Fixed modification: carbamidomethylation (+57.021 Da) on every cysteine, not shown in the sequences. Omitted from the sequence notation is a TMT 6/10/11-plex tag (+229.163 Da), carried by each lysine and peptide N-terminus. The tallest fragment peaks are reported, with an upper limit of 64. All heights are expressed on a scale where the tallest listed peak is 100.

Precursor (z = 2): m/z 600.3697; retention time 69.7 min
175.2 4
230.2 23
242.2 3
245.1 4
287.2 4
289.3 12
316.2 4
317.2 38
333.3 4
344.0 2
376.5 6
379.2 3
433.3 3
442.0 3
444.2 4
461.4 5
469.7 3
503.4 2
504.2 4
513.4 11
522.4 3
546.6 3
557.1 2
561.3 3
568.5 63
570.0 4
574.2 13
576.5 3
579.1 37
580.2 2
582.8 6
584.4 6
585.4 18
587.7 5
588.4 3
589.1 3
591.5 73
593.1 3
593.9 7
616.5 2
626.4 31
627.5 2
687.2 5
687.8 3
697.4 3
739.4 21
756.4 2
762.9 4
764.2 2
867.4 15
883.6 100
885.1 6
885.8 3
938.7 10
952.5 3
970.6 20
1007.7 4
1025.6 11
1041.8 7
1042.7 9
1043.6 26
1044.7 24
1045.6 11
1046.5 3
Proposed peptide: SPVIIQASR, confident, 99%
Modified residues: only the fixed ones
Calculated mass: 1198.7237 Da
Precursor error: +1.0 ppm
Species: Paratrimastix pyriformis
Cleavage: one end was not made by the enzyme
Residues whose order the peaks leave open: P2-V3
Interpreted peaks: 883.6: y8 | 591.5: precursor-H2O²⁺ | 317.2: b1 | 626.4: b4 | 739.4: b5 | 867.4: b6 | 574.2: y5 | 289.3: a1 | 1025.6: b8 | 513.4: b3 | 938.7: b7 | 461.4: y4 | 333.3: y3 | 1007.7: b8-H2O | 444.2: y4-NH3 | 245.1: y2-NH3 | 175.2: y1 | 316.2: y3-NH3 | 627.5: b4 isotope

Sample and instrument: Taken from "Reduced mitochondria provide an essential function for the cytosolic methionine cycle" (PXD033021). The sample under study is from Paratrimastix pyriformis. Sample conditions: material: cells; tmt channels: differential centrifugation subcellular fractions (LOPIT). Digestion was done with trypsin. Precursors were fragmented using CID; instrument: Orbitrap Fusion. Fragments were measured at unit resolution, so match them within 0.5 m/z.